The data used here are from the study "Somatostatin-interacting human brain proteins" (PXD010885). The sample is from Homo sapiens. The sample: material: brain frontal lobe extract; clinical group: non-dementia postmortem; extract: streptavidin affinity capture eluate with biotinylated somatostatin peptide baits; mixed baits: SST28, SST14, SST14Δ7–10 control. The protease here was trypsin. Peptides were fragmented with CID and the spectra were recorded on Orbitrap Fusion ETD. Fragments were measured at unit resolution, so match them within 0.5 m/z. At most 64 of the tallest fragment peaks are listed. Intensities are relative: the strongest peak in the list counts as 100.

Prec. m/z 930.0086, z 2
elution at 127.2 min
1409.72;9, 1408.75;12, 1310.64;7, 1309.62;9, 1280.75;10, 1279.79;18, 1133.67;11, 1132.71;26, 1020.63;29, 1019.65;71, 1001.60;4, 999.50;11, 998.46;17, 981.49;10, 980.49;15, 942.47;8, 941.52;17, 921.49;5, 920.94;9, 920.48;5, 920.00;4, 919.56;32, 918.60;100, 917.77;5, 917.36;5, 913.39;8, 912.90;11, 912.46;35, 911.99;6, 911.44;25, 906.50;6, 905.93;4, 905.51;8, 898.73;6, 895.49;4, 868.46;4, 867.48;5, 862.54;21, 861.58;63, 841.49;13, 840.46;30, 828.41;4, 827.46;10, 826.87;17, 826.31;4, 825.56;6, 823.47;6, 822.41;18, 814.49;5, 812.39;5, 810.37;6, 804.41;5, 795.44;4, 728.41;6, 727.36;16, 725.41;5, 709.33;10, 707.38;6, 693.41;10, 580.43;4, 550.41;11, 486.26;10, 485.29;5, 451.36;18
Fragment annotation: y1 +K[iTRAQ8plex] = 451.36 | y2 +V = 550.41 | y5 +PDV = 861.58 | y6 +G = 918.60 | y7 +T = 1019.65 | y8 +I = 1132.71 | y9 +F = 1279.79 | b5 = 580.43 | b6 +F = 727.36 | b7 +I = 840.46 | b8 +T = 941.52 | b9 +G = 998.46 | b12 +PDV = 1309.62 | b13 +V = 1408.75 | y7-H2O = 1001.60 | b6-H2O = 709.33 | b7-H2O = 822.41 | b9-H2O = 980.49 | a7 = 812.39 | parent-H2O++ = 920.94 | b6 isotope = 728.41 | b7 isotope = 841.49 | y5 isotope = 862.54 | y6 isotope = 919.56 | b8 isotope = 942.47 | b9-H2O isotope = 981.49 | b9 isotope = 999.50 | y7 isotope = 1020.63 | y8 isotope = 1133.67 | y9 isotope = 1280.75 | b12 isotope = 1310.64 | b13 isotope = 1409.72
Proposed peptide: DTSYLFITGPDVVK[iTRAQ8plex], 0.99
Molecular formula: C79[13C]7H135N18[15N]O26
Precursor mass error: -0.2 ppm
Matched intensity: 72%
Bonds covered: 7 of 13
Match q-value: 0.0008
Order taken from the database: D1-L5, P10-V12